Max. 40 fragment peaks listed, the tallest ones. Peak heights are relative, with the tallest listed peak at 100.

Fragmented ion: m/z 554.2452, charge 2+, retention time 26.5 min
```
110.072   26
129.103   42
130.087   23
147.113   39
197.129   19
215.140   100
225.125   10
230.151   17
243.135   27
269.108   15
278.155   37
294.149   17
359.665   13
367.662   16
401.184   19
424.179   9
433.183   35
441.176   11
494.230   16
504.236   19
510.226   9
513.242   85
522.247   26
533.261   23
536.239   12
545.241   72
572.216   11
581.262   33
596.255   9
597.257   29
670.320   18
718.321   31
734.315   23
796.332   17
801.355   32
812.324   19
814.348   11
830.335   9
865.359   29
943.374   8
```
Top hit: EIM(+15.99)HSSEMK (more likely than not) or EIMHSSEM(+15.99)K (less likely)
Too few site-determining ions to place the modification firmly.
Protein match: Uncharacterized protein CXorf38 (CXorf38, Q8TB03); Protein positions: 164-172; Measured neutral mass: 1106.476 Da
Marked peaks (best match):
```
110.072   26 [imm H]
129.103   42 [y1-H2O]
130.087   23 [y1-NH3]
147.113   39 [y1]
197.129   19 [?]
215.140   100 [a2]
225.125   10 [b2-H2O]
230.151   17 [?]
243.135   27 [b2]
269.108   15 [?]
278.155   37 [y2]
294.149   17 [?]
359.665   13 [y6^2]
367.662   16 [?]
401.184   19 [y7-CH4SO^2]
424.179   9 [y7-H2O^2]
433.183   35 [y7^2]
441.176   11 [HSSE internal]
494.230   16 [y4]
504.236   19 [?]
510.226   9 [?]
513.242   85 [?]
522.247   26 [precursor-CH4SO^2]
533.261   23 [?]
536.239   12 [?]
545.241   72 [precursor-H2O^2]
572.216   11 [?]
581.262   33 [y5]
596.255   9 [b5-H2O]
597.257   29 [?]
670.320   18 [?]
718.321   31 [y6]
734.315   23 [?]
796.332   17 [?]
801.355   32 [y7-CH4SO]
812.324   19 [b7-H2O]
814.348   11 [?]
830.335   9 [b7]
865.359   29 [y7]
943.374   8 [b8-H2O]
```

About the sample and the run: The biological source of the sample is Homo sapiens. Fragmentation type: HCD.